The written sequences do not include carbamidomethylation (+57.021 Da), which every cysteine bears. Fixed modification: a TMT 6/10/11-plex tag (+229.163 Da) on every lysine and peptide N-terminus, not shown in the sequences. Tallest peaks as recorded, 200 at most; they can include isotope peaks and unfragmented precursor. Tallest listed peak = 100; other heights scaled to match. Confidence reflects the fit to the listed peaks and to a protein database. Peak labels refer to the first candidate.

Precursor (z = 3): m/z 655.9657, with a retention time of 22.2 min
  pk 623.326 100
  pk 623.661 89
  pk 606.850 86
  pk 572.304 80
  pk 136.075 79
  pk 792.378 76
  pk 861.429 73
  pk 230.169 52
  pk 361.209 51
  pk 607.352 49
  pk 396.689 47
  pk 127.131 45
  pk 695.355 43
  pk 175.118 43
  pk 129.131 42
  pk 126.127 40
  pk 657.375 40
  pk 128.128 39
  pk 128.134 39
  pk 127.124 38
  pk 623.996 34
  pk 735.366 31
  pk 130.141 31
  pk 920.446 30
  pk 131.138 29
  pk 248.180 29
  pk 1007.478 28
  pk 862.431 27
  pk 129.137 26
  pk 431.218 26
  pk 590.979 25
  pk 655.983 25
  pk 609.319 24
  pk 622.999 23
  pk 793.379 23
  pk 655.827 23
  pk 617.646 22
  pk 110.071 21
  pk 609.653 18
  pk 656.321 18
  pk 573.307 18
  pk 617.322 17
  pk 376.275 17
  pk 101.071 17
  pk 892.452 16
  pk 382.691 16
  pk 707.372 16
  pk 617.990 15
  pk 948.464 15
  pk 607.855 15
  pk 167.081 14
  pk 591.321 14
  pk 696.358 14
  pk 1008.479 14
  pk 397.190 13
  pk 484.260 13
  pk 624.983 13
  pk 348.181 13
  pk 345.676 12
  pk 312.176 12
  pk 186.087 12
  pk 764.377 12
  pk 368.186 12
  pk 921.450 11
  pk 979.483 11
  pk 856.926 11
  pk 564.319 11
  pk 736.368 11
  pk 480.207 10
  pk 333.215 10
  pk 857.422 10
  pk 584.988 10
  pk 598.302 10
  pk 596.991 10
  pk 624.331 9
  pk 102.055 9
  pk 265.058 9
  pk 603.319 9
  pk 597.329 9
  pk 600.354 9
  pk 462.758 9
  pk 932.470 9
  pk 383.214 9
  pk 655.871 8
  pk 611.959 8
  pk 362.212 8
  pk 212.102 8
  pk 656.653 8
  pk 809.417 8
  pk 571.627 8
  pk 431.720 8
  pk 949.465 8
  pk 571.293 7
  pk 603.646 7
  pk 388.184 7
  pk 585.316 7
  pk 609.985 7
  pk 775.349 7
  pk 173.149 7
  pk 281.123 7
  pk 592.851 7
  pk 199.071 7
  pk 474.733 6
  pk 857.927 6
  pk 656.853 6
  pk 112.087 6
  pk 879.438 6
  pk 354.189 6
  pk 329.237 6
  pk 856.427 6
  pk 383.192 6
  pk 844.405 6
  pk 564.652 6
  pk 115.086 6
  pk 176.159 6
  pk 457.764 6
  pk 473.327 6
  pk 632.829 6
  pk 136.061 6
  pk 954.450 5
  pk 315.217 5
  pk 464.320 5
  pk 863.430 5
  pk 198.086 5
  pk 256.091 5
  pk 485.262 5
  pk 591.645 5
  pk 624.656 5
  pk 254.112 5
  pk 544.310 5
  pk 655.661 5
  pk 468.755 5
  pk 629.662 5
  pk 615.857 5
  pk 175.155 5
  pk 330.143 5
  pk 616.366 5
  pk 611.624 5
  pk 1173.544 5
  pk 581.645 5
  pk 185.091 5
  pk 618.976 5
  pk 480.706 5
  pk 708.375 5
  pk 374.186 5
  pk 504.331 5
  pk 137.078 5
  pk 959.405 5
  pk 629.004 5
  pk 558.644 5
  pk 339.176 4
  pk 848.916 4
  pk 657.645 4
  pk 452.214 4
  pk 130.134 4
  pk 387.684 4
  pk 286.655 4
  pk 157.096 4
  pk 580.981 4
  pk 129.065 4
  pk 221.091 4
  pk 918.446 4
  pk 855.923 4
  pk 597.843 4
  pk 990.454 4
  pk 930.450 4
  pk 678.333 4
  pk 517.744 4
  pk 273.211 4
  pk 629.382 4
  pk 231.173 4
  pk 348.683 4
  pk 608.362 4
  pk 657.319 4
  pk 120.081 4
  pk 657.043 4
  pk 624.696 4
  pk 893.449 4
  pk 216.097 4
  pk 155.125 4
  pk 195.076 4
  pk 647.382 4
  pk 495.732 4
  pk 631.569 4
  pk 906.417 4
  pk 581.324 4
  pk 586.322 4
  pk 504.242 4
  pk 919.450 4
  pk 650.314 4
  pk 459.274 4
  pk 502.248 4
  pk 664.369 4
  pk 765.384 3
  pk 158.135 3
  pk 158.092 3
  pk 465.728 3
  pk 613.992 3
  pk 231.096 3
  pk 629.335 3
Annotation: y1 +R at 175.12; y2 +H at 312.18; y3 +A at 383.21; y4 +T at 484.26; y5 +N at 598.30; y6 +P at 695.36; y6^2+ at 348.18; y8 +PS[Phospho] at 959.41; y8^2+ at 480.21; b1 +M at 361.21; b3 +PN at 572.30; b4 +Y at 735.37; b6 +GQ at 920.45; b7 +S at 1007.48; y1-NH3 at 158.09; y6-NH3 at 678.33; y6-H2O^2+ at 339.18; y7-H3PO4 at 764.38; y7-H3PO4^2+ at 382.69; y8-H3PO4 at 861.43; y8-H3PO4^2+ at 431.22; y9-H3PO4 at 948.46; y9-H3PO4^2+ at 474.73; b7-NH3 at 990.45; b9-H3PO4 at 1173.54; a1 at 333.22; a3 at 544.31; a4 at 707.37; a6 at 892.45; a7 at 979.48; SP-CO internal at 157.10; SP-H2O internal at 167.08; SP internal at 185.09; GQ internal at 186.09; QS-H2O internal at 198.09; PN internal at 212.10; QS internal at 216.10; YG internal at 221.09; PS[Phospho] internal at 265.06; imm(Q) at 101.07; imm(H) at 110.07; imm(R-NH3) at 112.09; imm(Y) at 136.08; cleaved tag at 230.17; tag reporter at 126.13; tag reporter at 127.12; tag reporter at 127.13; tag reporter at 128.13; tag reporter at 128.13; tag reporter at 129.13; tag reporter at 129.14; tag reporter at 130.13; tag reporter at 130.14; tag reporter at 131.14; imm(Y) 13C at 137.08; cleaved tag 13C at 231.17; y6^2+ 13C at 348.68; b1 13C at 362.21; y7-H3PO4^2+ 13C at 383.19; y8-H3PO4^2+ 13C at 431.72; y8^2+ 13C at 480.71; y4 13C at 485.26; b3 13C at 573.31; y6 13C at 696.36; a4 13C at 708.38; b4 13C at 736.37; y7-H3PO4 13C at 765.38; y8-H3PO4 13C at 862.43; y8-H3PO4 13C2 at 863.43; a6 13C at 893.45; b6 13C at 921.45; y9-H3PO4 13C at 949.47; b7 13C at 1008.48
Call: MPNYGQSPS[Phospho]PNTAHR [99%]
Mods: phosphorylation on S9
Intensity explained: 48%
Protein: Plakophilin 3b (pkp3b, F1QWE6)
Position in protein: 185-199
Taxon: Danio rerio
Measured neutral mass: 1964.875 Da
Order taken from the database: P2-N3, G5-Q6, P8-S9

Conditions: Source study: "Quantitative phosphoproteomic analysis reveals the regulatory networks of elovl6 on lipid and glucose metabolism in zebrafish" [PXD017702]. The sample derives from Danio rerio. Recorded for this sample: material: liver; extract: IMAC phosphopeptide enrichment; tmt mix: wild type and elovl6 knockout livers. The digesting enzyme was trypsin. Run on Q Exactive Plus, fragmented with HCD.